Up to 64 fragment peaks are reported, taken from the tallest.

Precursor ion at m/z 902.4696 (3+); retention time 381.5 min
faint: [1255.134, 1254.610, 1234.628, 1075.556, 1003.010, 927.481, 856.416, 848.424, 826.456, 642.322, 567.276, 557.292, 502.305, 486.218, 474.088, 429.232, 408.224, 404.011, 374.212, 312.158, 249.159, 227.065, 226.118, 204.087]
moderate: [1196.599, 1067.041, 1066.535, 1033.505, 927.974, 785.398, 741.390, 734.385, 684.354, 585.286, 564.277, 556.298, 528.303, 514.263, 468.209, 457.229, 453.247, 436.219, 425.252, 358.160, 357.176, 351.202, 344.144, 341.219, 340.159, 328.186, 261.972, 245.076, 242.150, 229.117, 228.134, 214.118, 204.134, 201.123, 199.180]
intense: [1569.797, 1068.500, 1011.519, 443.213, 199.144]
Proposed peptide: VVEDLQPAGNLPYLKPDDVQYFGK [confident]
Calculated mass: 2704.3748 Da
Share of listed intensity explained: 79%
Bond coverage: 16 of 23
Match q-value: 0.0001
Source protein: Splicing factor 3B subunit 1 (TRIADDRAFT_54034, B3RQX5)
Location: 427-450
Residues whose order the peaks leave open: P7-A8, G9-L11, P12-L14, G23-K24
Peak annotations: y2 204.134, y3 351.202, y4 514.263, y5 642.322, y6 741.390, y7 856.416, y8++ 486.218, y9 1068.500, y10 1196.599, y13 1569.797, y13++ 785.398, y16++ 927.481, y18++ 1011.519, y19++ 1075.556, b2 199.144, b3 328.186, b4 443.213, b5 556.298, b6 684.354, y18-NH3++ 1003.010, y19-H2O++ 1066.535, y19-NH3++ 1067.041, a5 528.303, int(VE-CO) 201.123, int(QP) 226.118, int(ED-H2O) 227.065, int(NL) 228.134, int(VE) 229.117, int(LQ) 242.150, int(ED) 245.076, int(PAGN) 340.159, int(VED) 344.144, int(DLQ) 357.176, int(EDL) 358.160, int(PAGNL) 453.247, int(VEDL) 457.229, int(PYLK) 502.305

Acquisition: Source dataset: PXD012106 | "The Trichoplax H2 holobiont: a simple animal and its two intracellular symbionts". The sample is from Trichoplax sp. H2. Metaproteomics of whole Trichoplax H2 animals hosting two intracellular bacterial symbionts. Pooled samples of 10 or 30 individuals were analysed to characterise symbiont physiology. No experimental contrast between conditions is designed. Sample details: material: whole animals. Protease: trypsin. Spectra from Q Exactive, fragmentation method HCD.